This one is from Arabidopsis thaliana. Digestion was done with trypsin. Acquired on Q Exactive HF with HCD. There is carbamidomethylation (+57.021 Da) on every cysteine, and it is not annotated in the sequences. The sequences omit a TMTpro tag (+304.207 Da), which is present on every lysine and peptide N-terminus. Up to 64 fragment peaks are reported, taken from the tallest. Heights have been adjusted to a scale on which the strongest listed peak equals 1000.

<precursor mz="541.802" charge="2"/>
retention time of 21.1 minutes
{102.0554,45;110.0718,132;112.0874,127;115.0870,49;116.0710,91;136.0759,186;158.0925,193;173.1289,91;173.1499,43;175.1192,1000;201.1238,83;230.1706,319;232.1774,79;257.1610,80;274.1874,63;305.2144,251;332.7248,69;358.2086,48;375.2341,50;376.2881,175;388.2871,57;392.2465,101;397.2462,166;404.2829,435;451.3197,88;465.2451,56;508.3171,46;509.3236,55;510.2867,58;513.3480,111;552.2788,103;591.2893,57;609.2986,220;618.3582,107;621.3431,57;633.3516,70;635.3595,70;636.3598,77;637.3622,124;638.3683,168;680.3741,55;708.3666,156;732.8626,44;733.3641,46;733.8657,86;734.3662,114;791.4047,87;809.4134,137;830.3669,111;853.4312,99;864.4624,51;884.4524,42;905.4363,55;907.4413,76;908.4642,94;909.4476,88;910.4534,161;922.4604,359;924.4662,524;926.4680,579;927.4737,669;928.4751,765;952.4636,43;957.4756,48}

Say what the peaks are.
175.1192 is y1 +R | 274.1874 is y2 +V | 375.2341 is y3 +T | 618.3582 is y6 +GSV | 465.2451 is b1 +C | 609.2986 is b3 +GS | 708.3666 is b4 +V | 809.4134 is b5 +T | 158.0925 is y1-NH3 | 257.1610 is y2-NH3 | 358.2086 is y3-NH3 | 591.2893 is b3-H2O | 791.4047 is b5-H2O | 680.3741 is a4 | 112.0874 is imm(R-NH3) | 305.2144 is cleaved tag

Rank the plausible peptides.
CGSVTVR
Probability correct: 0.99